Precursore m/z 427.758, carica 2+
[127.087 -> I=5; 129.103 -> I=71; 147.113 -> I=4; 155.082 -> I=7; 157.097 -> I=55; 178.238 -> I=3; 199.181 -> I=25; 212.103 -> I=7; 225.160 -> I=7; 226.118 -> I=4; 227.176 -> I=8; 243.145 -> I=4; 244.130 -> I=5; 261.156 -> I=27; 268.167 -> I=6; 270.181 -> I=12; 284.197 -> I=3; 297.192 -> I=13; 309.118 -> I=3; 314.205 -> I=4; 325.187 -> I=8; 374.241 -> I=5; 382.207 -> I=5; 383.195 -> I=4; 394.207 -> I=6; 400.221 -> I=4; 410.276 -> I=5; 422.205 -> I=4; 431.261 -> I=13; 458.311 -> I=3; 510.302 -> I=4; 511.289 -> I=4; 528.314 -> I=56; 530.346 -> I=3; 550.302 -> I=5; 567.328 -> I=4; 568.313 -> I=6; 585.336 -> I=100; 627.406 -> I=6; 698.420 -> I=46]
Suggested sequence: [Carbamyl]-LLGPGLNK
Probability correct: 0.90
Alternative assignments: none in contention
Elemental formula: C38H67N11O11; Matched intensity: 79%; Bond coverage: 7 of 7; Observed mass: 853.501 Da
Assignments:
127.087 → int. GP-CO
129.103 → a1
147.113 → y1
155.082 → int. GP
157.097 → b1
212.103 → int. GPG
243.145 → y2-H2O
244.130 → y2-NH3
261.156 → y2
268.167 → int. LGP
270.181 → b2
325.187 → int. LGPG
374.241 → y3
382.207 → int. PGLN
431.261 → y4
511.289 → y5-NH3
528.314 → y5
568.313 → y6-NH3
585.336 → y6
698.420 → y7

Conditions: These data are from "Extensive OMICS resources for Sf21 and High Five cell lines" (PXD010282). The study covers Spodoptera frugiperda and Trichoplusia ni. Recorded for this sample: strain: High Five; material: cells; extract: tryptic peptides, high pH reversed-phase prefractionated; method: MaxQuant Andromeda peak list, HCD FTMS. The protein sample was treated with trypsin for digestion. Where isotope peaks gave a fragment's charge, it was converted to its singly charged m/z.